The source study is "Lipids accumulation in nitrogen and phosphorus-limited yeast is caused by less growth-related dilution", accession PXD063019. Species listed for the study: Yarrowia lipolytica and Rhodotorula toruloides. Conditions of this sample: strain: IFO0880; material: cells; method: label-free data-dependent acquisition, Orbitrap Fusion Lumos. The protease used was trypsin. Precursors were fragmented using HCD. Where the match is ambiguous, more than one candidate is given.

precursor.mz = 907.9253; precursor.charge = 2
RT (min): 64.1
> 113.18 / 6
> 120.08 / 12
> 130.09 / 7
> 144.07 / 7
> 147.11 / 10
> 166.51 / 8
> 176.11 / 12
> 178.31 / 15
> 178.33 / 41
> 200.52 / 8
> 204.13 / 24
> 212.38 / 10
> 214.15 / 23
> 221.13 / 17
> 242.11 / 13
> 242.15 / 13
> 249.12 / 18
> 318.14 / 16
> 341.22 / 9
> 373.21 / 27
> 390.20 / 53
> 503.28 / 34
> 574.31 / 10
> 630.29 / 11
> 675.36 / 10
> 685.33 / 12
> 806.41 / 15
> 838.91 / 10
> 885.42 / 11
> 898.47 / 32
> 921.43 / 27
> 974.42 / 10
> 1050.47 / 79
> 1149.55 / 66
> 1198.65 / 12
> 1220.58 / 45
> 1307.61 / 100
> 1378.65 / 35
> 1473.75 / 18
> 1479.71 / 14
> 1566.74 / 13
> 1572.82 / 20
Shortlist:
#1 FTSTASAVEDMTAIGEGK	99%
Error: -2.4 ppm
Share of listed intensity explained: 66%
Cleavages seen: 15 of 17
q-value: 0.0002
Residues whose order the peaks leave open: F1-T2, G15-E16
What each peak is:
mz,ion
120.08,immonium F
130.09,y1-NH3
147.11,y1
204.13,y2
221.13,a2
242.15,int AIG
249.12,b2
318.14,b3-H2O
390.20,y4
503.28,y5
574.31,y6
675.36,y7
806.41,y8
921.43,y9
1050.47,y10
1149.55,y11
1220.58,y12
1307.61,y13
1378.65,y14
1479.71,y15
1566.74,y16